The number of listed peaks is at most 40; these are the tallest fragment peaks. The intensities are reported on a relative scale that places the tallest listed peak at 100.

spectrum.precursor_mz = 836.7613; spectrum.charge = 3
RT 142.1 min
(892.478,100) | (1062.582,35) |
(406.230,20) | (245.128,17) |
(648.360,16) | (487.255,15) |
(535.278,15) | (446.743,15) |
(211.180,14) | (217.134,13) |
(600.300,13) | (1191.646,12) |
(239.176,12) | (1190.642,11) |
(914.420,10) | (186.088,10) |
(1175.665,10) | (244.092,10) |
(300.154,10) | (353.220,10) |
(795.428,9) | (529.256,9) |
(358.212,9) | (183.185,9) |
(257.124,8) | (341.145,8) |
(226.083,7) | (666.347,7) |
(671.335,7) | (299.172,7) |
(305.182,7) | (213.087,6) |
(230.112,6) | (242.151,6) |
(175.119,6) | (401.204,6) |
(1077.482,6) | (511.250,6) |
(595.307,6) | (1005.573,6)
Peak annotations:
305.182 → y3+ +SAK
406.230 → y4+ +T
535.278 → y5+ +E
648.360 → y6+ +L
795.428 → y7+ +F
892.478 → y8+ +P
446.743 → y8++
1005.573 → y9+ +I
1062.582 → y10+ +G
1175.665 → y11+ +L
300.154 → b3+ +AVE
401.204 → b4+ +T
529.256 → b5+ +Q
600.300 → b6+ +A
671.335 → b7+ +A
914.420 → b9+ +QD
1077.482 → b10+ +Y
511.250 → b5-H2O+
186.088 → int. GQ
217.134 → int. PF-CO
230.112 → int. TQ
242.151 → int. QL
244.092 → int. QD
245.128 → int. PF
257.124 → int. AGQ
299.172 → int. GQL
358.212 → int. IPF
487.255 → int. PFLE
Matches:
* AVETQAAQDYAGQLGIPFLETSAK | 0.99
Theoretical neutral mass: 2507.2544 Da | Mass error: +3.1 ppm | Explained intensity: 79% | Bond coverage: 16 of 23 | From protein: RAB family (rab-1, Q9UAQ6) | Neutral mass: 2507.262 Da | Order not shown by the fragments: A1-E3, Q8-D9, A11-Q13, S22-K24

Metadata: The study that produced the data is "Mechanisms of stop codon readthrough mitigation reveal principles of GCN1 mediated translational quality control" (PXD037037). The study's record names Caenorhabditis elegans and Homo sapiens. Enzyme used for proteolysis: trypsin. Spectra were acquired by HCD fragmentation; the instrument was Q Exactive HF.